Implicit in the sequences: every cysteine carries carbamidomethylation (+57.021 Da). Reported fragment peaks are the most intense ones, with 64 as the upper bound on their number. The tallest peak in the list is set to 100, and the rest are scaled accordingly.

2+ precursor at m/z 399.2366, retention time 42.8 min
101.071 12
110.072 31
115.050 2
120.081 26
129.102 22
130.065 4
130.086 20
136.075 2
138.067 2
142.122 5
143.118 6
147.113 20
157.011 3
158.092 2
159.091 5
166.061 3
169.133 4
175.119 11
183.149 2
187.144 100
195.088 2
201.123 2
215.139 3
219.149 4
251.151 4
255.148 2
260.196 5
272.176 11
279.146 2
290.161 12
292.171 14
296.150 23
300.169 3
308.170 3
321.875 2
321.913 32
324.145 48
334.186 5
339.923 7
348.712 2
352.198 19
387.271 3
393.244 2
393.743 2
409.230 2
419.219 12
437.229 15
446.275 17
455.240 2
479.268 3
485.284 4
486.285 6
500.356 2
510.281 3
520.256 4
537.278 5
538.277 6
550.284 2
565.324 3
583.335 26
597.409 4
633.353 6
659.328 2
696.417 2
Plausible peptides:
#1 TIHLTGR (prob. 0.90)
Modified residues: none
Intensity explained: 38%
Bond coverage: 4 of 6
From protein: N-sulphoglucosamine sulphohydrolase (SGSH, P51688)
Position in protein: 340-346
Taxon: Homo sapiens
Precursor neutral mass: 796.459 Da
Residues whose order the peaks leave open: L4-G6
What each peak is:
y_1 +R: 175.119
y_4 +LTG: 446.275
y_5 +H: 583.335
y_5^2+: 292.171
y_6 +I: 696.417
y_6^2+: 348.712
b_2 +TI: 215.139
b_3 +H: 352.198
y_1-NH3: 158.092
y_5-H2O: 565.324
b_3-H2O: 334.186
a_2: 187.144
immonium H: 110.072

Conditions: Taxonomy: Homo sapiens. Experimental condition: strain: VCaP; material: prostate cancer cell line. Proteolysis was carried out with trypsin. Measured on Q Exactive Plus (HCD).